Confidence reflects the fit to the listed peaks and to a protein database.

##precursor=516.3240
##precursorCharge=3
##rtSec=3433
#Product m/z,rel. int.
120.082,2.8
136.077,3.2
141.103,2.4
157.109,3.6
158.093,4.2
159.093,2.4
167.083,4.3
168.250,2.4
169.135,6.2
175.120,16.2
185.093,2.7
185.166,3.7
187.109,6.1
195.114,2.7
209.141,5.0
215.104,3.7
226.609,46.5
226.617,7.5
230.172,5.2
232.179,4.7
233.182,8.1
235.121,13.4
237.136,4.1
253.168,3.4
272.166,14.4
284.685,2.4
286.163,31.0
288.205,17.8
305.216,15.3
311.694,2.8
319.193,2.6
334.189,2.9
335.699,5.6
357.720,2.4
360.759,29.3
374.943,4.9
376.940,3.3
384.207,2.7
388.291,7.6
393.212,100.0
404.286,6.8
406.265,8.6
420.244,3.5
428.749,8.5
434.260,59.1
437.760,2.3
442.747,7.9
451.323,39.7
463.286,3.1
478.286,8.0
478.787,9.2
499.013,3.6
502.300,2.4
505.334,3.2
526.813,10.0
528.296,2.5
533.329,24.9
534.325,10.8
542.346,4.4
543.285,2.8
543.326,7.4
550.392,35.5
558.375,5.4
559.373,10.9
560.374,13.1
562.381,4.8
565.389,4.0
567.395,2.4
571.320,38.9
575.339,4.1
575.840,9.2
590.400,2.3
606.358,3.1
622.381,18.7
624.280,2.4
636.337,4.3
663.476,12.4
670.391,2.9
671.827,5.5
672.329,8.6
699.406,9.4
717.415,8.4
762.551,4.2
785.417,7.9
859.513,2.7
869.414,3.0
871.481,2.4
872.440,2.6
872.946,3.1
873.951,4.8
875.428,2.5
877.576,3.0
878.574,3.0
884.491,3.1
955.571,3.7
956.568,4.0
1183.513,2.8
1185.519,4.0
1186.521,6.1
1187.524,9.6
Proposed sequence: (tmtpro)-EHVDVIVK(tmtpro)
Assignment confidence: 0.99
Modified residues: a TMTpro tag on the N-terminus and a TMTpro tag on K8
Elemental formula: C58[13C]14H121N13[15N]4O19
Theoretical neutral mass: 1545.9376 Da
Mass error: +8.1 ppm
Bonds covered: 7 of 7
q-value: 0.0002
Species: Mus musculus
Annotation:
451.323: y1
550.392: y2
663.476: y3
762.551: y4
877.576: y5
434.260: b1
571.320: b2
286.163: b2²⁺
670.391: b3
335.699: b3²⁺
785.417: b4
393.212: b4²⁺
884.491: b5
442.747: b5²⁺
384.207: b4-H2O²⁺
406.265: a1
543.326: a2
187.109: internal-VD-CO
209.141: internal-HV-CO
215.104: internal-VD
237.136: internal-HV
305.216: cleaved tag
878.574: y5 M+1

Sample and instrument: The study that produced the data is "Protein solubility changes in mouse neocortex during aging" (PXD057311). Sample: Mus musculus. Recorded for this sample: run type: fraction series; material: neocortex; fraction: basic pH fraction 64. Proteolysis: trypsin. Instrument: Orbitrap Exploris 480 (fragmentation by HCD).